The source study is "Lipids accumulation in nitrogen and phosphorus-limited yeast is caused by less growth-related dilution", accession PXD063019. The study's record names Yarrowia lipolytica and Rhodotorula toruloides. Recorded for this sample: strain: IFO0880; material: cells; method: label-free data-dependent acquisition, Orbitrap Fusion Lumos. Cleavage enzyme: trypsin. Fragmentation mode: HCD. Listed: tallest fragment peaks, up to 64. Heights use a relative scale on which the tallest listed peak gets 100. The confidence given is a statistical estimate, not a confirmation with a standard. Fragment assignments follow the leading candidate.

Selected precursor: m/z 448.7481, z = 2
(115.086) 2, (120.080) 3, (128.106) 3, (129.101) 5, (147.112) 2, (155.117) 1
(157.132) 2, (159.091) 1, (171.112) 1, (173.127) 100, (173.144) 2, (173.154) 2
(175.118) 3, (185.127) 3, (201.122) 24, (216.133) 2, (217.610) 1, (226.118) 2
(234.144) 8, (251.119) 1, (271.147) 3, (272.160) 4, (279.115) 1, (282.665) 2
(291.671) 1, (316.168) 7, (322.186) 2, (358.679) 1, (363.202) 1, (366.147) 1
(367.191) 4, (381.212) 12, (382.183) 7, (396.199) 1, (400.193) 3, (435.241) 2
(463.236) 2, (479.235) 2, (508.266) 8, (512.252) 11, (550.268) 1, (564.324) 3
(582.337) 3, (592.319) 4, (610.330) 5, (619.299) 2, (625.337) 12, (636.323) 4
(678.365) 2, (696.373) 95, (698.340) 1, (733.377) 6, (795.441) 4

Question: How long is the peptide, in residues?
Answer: A total of 8 residues.

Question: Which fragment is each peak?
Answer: Imm-F at 120.080 | y1-H2O at 129.101 | y1 at 147.112 | AL-CO internal at 157.132 | VA internal at 171.112 | a2 at 173.127 | AL internal at 185.127 | b2 at 201.122 | y2-H2O at 216.133 | y2 at 234.144 | MF-CO internal at 251.119 | b3 at 272.160 | MF internal at 279.115 | ALM internal at 316.168 | y3-H2O at 363.202 | MFS internal at 366.147 | y3 at 381.212 | ALMF internal at 463.236 | y4 at 512.252 | y5 at 625.337 | y6-H2O at 678.365 | y6 at 696.373 | y7 at 795.441

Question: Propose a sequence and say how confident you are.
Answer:
1) TVALMFSK: 0.99

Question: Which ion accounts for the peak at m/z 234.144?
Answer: m/z 234.144 is identified as y2, representing the last 2 residues (SK), charge 1+.

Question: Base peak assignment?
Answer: m/z 173.127 = a2; the first 2 residues (TV), charge 1+, minus CO.

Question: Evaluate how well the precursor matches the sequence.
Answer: That is an error of -2.3 ppm, since the calculated m/z is 448.7491.